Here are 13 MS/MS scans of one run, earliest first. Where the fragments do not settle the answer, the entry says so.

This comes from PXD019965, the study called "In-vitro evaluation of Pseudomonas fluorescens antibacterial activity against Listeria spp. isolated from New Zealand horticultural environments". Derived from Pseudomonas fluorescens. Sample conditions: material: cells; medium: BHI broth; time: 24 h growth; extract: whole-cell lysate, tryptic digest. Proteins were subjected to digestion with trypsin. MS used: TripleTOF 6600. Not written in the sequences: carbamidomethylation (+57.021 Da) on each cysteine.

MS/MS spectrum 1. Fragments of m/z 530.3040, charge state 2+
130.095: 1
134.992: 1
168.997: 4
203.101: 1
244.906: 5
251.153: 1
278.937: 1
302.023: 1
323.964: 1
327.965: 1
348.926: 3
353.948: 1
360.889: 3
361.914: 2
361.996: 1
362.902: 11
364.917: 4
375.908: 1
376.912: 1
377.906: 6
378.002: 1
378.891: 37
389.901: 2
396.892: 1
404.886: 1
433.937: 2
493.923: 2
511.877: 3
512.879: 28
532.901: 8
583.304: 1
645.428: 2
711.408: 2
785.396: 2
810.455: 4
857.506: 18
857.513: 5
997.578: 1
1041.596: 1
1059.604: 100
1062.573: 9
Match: TTPDKLEKK - highly likely, 90%
Species: Pseudomonas fluorescens
Stretches of unproven order: P3-D4, K5-E7
Peak identities: {"203.101": "b2", "645.428": "y5", "785.396": "b7", "857.506": "y7", "1059.604": "precursor"}

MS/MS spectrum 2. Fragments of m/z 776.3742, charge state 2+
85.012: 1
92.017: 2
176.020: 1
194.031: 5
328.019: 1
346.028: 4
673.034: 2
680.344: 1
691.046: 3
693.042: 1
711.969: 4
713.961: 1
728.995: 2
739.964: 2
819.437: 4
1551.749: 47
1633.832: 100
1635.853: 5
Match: SGELAIADDYGRER - about even, 60%
Peak identities: {"680.344": "y5", "1551.749": "precursor"}

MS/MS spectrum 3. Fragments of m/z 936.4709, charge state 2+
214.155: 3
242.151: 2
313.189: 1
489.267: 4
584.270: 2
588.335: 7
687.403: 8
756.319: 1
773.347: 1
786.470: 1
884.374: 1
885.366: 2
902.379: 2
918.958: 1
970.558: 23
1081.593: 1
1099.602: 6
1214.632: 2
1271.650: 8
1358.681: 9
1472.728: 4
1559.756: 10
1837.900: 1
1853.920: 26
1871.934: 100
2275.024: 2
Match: QIASNSGDEPSVVVNEVK - almost certain, 99%
Species: Pseudomonas fluorescens
Stretches of unproven order: Q1-I2, P10-S11, N15-K18
Peak identities: {"214.155": "a2", "242.151": "b2", "313.189": "b3", "489.267": "y4", "584.270": "b6-NH3", "588.335": "y5", "687.403": "y6", "756.319": "b8-NH3", "773.347": "b8", "786.470": "y7", "884.374": "b9-H2O", "885.366": "b9-NH3", "902.379": "b9", "970.558": "y9", "1081.593": "y10-H2O", "1099.602": "y10", "1214.632": "y11", "1271.650": "y12", "1358.681": "y13", "1472.728": "y14", "1559.756": "y15", "1871.934": "precursor"}

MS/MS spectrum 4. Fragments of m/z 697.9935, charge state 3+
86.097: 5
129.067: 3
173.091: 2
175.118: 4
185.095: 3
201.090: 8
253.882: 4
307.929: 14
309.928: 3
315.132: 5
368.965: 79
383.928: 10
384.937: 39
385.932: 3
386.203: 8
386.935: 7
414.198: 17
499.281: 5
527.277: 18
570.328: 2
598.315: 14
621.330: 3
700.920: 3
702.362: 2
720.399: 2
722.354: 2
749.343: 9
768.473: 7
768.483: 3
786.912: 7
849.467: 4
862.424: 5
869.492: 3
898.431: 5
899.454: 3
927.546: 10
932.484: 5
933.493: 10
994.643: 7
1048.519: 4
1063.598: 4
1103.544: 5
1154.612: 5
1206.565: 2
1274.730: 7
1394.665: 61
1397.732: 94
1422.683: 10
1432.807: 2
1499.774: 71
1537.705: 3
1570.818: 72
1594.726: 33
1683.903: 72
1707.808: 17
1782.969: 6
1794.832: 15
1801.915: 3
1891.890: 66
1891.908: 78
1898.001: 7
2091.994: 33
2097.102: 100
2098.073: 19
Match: AEPSLGDAQPEDRFQFER - highly likely, 90%
Stretches of unproven order: A1-E2, A8-E17
Peak identities: {"86.097": "imm. L/I", "173.091": "a2", "175.118": "y1", "201.090": "b2", "1206.565": "y9-NH3", "1422.683": "y11", "1537.705": "y12", "1594.726": "y13", "1707.808": "y14", "1794.832": "y15", "1891.890": "y16"}

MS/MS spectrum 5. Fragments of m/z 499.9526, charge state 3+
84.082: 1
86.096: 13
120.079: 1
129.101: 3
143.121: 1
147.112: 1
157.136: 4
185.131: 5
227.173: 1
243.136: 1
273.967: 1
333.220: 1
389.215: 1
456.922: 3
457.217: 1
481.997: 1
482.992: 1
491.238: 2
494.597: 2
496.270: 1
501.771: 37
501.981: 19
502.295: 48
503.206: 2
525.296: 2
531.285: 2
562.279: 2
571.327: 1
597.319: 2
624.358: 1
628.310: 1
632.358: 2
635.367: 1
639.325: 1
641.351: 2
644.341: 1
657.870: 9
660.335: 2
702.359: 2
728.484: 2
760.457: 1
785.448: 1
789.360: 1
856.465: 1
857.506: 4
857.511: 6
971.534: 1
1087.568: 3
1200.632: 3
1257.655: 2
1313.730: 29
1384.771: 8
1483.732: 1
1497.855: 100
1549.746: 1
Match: LALIDDPKALDVSK - almost certain, 99%
Stretches of unproven order: A9-D11, V12-S13
Peak identities: {"86.096": "imm. L/I", "129.101": "y1-H2O", "147.112": "y1", "157.136": "a2", "185.131": "b2", "333.220": "y3", "624.358": "b12-NH3++", "632.358": "y6", "641.351": "b6", "760.457": "y7", "857.511": "y8", "1087.568": "y10", "1200.632": "y11", "1313.730": "y12", "1384.771": "y13", "1497.855": "precursor"}

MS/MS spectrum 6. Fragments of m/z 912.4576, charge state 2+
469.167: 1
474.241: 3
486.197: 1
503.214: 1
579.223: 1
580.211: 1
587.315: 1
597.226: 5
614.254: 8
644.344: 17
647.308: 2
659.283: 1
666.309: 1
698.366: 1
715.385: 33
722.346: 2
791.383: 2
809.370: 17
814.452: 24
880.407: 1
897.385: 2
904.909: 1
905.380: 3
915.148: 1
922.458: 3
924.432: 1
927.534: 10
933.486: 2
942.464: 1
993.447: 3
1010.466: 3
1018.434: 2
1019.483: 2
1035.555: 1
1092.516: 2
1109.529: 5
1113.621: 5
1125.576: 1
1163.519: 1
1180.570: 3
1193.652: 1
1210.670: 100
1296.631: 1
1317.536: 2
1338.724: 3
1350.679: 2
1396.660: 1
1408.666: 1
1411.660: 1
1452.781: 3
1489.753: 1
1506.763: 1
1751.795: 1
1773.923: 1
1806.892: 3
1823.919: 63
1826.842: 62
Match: AQGDNQPWLVAGIRQNG - almost certain, 99%
Stretches of unproven order: A1-D4, G12-I13, Q15-G17
Peak identities: {"469.167": "b5-NH3", "474.241": "y4", "486.197": "b5", "597.226": "b6-NH3", "614.254": "b6", "644.344": "y6", "698.366": "y7-NH3", "715.385": "y7", "814.452": "y8", "897.385": "b8", "927.534": "y9", "993.447": "b9-NH3", "1010.466": "b9", "1092.516": "b10-NH3", "1109.529": "b10", "1113.621": "y10", "1180.570": "b11", "1193.652": "y11-NH3", "1210.670": "y11", "1338.724": "y12", "1350.679": "b13", "1452.781": "y13", "1489.753": "b14-NH3", "1506.763": "b14", "1823.919": "precursor"}

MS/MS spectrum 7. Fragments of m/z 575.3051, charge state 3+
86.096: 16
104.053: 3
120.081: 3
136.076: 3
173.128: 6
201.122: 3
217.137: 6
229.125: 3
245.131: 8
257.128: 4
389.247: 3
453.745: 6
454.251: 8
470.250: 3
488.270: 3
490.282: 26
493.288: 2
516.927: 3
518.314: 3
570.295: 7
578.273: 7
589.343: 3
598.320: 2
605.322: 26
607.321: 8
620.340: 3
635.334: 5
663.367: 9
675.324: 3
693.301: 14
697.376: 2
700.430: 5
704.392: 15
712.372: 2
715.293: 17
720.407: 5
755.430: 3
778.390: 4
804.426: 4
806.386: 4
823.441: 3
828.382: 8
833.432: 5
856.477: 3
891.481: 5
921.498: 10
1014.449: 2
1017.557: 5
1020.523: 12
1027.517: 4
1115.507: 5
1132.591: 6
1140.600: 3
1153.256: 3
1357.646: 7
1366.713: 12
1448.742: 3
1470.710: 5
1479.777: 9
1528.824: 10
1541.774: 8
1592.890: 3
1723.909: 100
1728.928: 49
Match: MLIPHDALEVDTLTR - almost certain, 99%
Stretches of unproven order: D11-T12, T14-R15
Peak identities: {"86.096": "imm. L/I", "104.053": "imm. M", "217.137": "a2", "245.131": "b2", "389.247": "y3", "605.322": "y5", "635.334": "y11++", "704.392": "y6", "778.390": "b7", "833.432": "y7", "891.481": "b8", "1017.557": "y9", "1020.523": "b9", "1132.591": "y10", "1366.713": "y12", "1448.742": "b13", "1479.777": "y13", "1592.890": "y14", "1723.909": "precursor"}

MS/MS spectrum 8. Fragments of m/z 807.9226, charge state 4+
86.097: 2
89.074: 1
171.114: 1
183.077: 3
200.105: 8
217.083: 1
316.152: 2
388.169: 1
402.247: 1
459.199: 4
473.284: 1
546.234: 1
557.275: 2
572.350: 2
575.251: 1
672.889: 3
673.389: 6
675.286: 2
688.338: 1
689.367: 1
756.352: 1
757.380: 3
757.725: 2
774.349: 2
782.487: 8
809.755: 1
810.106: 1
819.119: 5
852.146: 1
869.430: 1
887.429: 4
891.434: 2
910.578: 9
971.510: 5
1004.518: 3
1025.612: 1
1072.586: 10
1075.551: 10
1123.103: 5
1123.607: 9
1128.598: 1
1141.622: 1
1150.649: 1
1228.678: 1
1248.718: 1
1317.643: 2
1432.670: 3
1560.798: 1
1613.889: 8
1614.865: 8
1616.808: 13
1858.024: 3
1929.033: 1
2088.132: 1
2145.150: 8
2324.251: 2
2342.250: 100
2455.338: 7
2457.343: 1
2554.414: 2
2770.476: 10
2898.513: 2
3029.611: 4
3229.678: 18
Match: AQMGASEVLPTGGTAFISVRDDDKPLVAGVAR - almost certain, 99%
Species: Pseudomonas fluorescens
Stretches of unproven order: A1-Q2, G12-T14, F16-D22, P25-L26, G29-R32
Peak identities: {"86.097": "imm. L/I", "171.114": "int VA", "183.077": "b2-NH3", "200.105": "b2", "217.083": "int SE", "316.152": "int SEV", "388.169": "b4", "402.247": "y4", "459.199": "b5", "473.284": "y5", "546.234": "b6", "572.350": "y6", "675.286": "b7", "774.349": "b8", "782.487": "y8", "819.119": "y24+++", "852.146": "y25+++", "869.430": "b9-H2O", "887.429": "b9", "910.578": "y9", "1025.612": "y10", "1072.586": "y21++", "1123.103": "y22++", "1123.607": "y11-NH3", "1858.024": "y17", "1929.033": "y18", "2324.251": "y23-H2O", "2342.250": "y23", "2455.338": "y24", "2554.414": "y25", "2770.476": "y27", "2898.513": "y29", "3029.611": "y30"}

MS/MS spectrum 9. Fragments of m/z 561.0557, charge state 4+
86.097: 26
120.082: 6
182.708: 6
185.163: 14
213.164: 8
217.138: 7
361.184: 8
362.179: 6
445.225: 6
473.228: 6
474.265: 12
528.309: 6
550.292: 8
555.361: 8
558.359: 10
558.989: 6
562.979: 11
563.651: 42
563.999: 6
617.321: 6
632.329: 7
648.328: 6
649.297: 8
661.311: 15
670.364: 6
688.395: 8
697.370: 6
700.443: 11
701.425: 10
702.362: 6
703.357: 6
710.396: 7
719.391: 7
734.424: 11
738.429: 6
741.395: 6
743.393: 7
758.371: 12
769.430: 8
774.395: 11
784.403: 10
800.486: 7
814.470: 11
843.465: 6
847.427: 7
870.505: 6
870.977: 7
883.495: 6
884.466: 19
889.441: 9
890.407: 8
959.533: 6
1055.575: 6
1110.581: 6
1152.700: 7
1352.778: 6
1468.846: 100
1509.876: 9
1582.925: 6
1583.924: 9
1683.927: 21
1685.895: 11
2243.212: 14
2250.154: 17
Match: M[Oxidation]LRDEIDTVQRLPALLGER - highly likely, 90%
Stretches of unproven order: M1-I6, T8-V9, Q10-L15, G17-R19
Peak identities: {"86.097": "imm. L/I", "361.184": "y3", "474.265": "y4", "734.424": "y13++", "738.429": "y7-NH3", "774.395": "b6", "884.466": "b15++", "1152.700": "y10", "1352.778": "y12"}

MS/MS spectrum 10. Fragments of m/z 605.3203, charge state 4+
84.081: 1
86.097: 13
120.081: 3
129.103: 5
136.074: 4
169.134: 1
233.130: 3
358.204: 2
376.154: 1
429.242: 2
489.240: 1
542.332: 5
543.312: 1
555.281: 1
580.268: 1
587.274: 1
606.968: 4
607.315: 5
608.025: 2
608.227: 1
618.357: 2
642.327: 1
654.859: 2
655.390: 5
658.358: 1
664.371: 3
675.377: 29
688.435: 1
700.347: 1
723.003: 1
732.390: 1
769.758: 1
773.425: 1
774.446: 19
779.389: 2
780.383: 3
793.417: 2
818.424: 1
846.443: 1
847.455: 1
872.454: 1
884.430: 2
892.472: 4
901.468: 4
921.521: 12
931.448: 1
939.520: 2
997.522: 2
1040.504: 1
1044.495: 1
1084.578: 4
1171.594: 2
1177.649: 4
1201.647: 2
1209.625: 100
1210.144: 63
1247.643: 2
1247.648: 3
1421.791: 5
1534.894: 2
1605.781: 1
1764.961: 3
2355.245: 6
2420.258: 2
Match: M[Oxidation]LDLKPADGTLYYFVGSDKLR - highly likely, 90%
Species: Pseudomonas fluorescens
Stretches of unproven order: M1-D3, P6-L11, S17-R21
Peak identities: {"84.081": "imm. K-NH3", "86.097": "imm. L/I", "120.081": "imm. F", "136.074": "imm. Y", "233.130": "a2", "376.154": "b3", "489.240": "b4", "555.281": "int PADGTL", "618.357": "y5", "658.358": "y6-NH3", "675.377": "y6", "774.446": "y7", "872.454": "b15++", "892.472": "y16-H2O++", "901.468": "y16++", "921.521": "y8", "1040.504": "b10-H2O", "1084.578": "y9", "1171.594": "b11", "1209.625": "precursor++", "1247.643": "y10"}

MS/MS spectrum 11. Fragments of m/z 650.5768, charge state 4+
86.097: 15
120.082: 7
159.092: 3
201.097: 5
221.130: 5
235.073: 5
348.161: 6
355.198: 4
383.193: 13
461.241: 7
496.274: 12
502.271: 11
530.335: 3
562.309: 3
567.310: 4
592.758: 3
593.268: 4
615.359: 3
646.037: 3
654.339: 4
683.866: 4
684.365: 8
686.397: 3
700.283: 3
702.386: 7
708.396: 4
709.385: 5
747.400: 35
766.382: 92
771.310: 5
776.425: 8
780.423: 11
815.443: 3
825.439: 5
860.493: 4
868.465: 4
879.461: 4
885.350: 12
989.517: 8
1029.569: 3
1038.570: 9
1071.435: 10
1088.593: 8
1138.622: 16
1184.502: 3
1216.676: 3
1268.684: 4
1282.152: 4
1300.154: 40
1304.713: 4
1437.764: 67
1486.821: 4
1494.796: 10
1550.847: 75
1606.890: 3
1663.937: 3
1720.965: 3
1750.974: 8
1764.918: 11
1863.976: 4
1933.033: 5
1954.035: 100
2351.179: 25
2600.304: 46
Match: FTTEEQVDYAAQKVCEAVNKLR - highly likely, 90%
Species: Pseudomonas fluorescens
Stretches of unproven order: F1-T2, T3-Q6, A11-Q12, C15-V18, N19-R22
Peak identities: {"86.097": "imm. L/I", "120.082": "imm. F", "221.130": "a2", "496.274": "y13+++", "530.335": "y4", "708.396": "y12++", "825.439": "y14++", "989.517": "y8", "1088.593": "y9", "1184.502": "b10", "1216.676": "y10", "1486.821": "y13", "1764.918": "y15", "1863.976": "y16", "2351.179": "y20"}

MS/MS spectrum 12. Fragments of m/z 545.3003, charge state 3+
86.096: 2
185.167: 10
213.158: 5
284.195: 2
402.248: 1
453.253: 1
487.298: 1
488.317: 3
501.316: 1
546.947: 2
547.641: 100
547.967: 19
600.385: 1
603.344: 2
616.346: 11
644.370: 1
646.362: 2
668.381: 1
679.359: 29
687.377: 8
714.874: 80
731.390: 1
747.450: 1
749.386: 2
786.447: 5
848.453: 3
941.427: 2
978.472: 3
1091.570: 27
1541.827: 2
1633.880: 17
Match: VGYGLSTAVVADVLNR - highly likely, 85%
Stretches of unproven order: V1-A8, L14-R16
Peak identities: {"86.096": "imm. L/I", "402.248": "y3", "501.316": "y4", "616.346": "y5", "687.377": "y6", "749.386": "b8", "786.447": "y7", "848.453": "b9"}

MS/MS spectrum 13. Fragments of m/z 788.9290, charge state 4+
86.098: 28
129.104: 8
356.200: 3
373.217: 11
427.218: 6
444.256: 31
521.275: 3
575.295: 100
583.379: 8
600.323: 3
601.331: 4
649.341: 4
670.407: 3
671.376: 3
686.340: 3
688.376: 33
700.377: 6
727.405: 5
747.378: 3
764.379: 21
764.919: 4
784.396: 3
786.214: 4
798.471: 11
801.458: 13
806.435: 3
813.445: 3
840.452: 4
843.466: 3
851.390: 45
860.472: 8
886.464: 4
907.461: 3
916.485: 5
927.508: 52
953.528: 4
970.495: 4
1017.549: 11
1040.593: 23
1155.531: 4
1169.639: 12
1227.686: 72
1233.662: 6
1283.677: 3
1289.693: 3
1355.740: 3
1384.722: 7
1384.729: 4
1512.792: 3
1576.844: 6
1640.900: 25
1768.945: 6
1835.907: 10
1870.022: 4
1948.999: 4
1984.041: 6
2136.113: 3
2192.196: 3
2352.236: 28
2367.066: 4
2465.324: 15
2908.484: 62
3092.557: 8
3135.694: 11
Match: KIIEVSGAEIENTQLDGKPLTDLLMAPTR - almost certain, 99%
Species: Pseudomonas fluorescens
Stretches of unproven order: K1-V5, G7-A8, D16-K18, P19-L20, P27-R29
Peak identities: {"86.098": "imm. L/I", "356.200": "y3-NH3", "373.217": "y3", "427.218": "int PLTD", "444.256": "y4", "575.295": "y5", "583.379": "b5", "670.407": "b6", "688.376": "y6", "798.471": "b8", "801.458": "y7", "813.445": "b15++", "916.485": "y8", "927.508": "b9", "1017.549": "y9", "1040.593": "b10", "1169.639": "b11", "1227.686": "y11", "1283.677": "b12", "1289.693": "b24++", "1384.729": "b13", "1512.792": "b14", "1576.844": "precursor++", "1640.900": "y15", "1768.945": "y16", "1870.022": "y17", "1984.041": "y18", "2136.113": "b20", "2352.236": "b22", "2465.324": "b23"}